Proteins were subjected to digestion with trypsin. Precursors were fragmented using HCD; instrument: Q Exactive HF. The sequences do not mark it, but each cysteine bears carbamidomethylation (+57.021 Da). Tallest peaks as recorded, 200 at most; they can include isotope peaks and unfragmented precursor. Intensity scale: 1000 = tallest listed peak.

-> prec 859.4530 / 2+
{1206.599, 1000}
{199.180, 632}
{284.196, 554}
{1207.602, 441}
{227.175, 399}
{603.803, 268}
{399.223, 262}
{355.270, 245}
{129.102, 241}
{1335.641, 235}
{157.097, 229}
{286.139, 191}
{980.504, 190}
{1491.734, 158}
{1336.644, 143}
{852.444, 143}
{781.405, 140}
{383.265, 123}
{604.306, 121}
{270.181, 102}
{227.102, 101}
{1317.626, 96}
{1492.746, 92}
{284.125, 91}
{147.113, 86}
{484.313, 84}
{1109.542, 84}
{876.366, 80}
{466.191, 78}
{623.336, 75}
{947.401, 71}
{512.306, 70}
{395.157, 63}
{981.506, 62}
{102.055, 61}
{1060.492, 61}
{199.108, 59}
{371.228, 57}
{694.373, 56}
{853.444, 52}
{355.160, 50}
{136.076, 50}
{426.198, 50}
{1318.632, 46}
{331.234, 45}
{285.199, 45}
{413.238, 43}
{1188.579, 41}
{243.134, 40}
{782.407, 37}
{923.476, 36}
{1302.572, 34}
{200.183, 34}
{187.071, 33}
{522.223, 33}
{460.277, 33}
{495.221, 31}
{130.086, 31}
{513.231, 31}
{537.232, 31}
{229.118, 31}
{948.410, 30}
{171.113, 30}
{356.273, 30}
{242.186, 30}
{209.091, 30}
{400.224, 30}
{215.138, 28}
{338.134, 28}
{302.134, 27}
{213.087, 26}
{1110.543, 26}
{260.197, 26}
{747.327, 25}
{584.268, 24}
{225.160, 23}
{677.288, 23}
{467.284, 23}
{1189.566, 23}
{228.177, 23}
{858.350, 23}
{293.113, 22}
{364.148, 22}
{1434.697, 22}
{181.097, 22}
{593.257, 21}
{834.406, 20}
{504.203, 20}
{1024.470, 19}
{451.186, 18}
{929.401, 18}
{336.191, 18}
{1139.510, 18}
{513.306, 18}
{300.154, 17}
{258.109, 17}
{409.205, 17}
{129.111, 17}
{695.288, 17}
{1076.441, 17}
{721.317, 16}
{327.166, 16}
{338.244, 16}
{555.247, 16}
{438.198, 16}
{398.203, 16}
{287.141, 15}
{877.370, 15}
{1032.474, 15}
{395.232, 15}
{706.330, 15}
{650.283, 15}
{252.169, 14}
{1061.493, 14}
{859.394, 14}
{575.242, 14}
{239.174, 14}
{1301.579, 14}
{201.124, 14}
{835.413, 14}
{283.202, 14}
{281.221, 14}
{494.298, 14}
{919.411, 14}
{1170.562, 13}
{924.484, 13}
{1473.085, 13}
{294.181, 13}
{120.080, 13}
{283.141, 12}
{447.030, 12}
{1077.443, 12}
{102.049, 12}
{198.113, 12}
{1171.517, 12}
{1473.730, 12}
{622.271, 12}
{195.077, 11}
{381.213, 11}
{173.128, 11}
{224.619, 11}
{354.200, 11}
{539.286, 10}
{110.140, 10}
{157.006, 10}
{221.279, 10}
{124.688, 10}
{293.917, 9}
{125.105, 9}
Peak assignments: 102.06 is imm(E), 129.10 is y1-H2O, 130.09 is y1-NH3, 136.08 is imm(Y), 147.11 is y1, 157.10 is internal GV, 171.11 is internal IG, 187.07 is internal EG, 199.11 is internal EP-CO, 199.18 is a2, 200.18 is a2 isotope, 201.12 is internal VE-CO, 209.09 is internal EP-H2O, 227.10 is internal EP, 227.18 is b2, 228.18 is b2 isotope, 229.12 is internal VE, 242.19 is y2-H2O, 258.11 is internal EGA, 260.20 is y2, 270.18 is internal IGV, 284.13 is internal PEG, 284.20 is b3, 285.20 is b3 isotope, 286.14 is internal GVE, 287.14 is internal GVE isotope, 293.11 is internal YE, 331.23 is y3, 355.16 is internal PEGA, 355.27 is a4, 356.27 is a4 isotope, 364.15 is internal AYE, 383.27 is b4, 399.22 is internal IGVE, 400.22 is internal IGVE isotope, 426.20 is internal PEGAA, 460.28 is y4, 484.31 is a5, 494.30 is b5-H2O, 512.31 is b5, 513.23 is internal PEGAAS, 513.31 is b5 isotope, 603.80 is y12++, 604.31 is y12++ isotope, 623.34 is y5, 694.37 is y6, 781.41 is y7, 782.41 is y7 isotope, 852.44 is y8, 853.44 is y8 isotope, 923.48 is y9, 924.48 is y9 isotope, 980.50 is y10, 981.51 is y10 isotope, 1109.54 is y11, 1110.54 is y11 isotope, 1188.58 is y12-H2O, 1189.57 is y12-NH3, 1206.60 is y12, 1207.60 is y12 isotope, 1317.63 is y13-H2O, 1318.63 is y13-H2O isotope, 1335.64 is y13, 1336.64 is y13 isotope, 1434.70 is y14, 1473.73 is y15-H2O, 1491.73 is y15, 1492.75 is y15 isotope
Likeliest peptide: IIGVEPEGAASAYEAIK
Match probability: 0.99
Modified residues: none
Theoretical neutral mass: 1716.8934 Da
Matched intensity: 82%
Cleavages seen: 15 of 16
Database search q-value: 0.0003
Observed mass: 1716.891 Da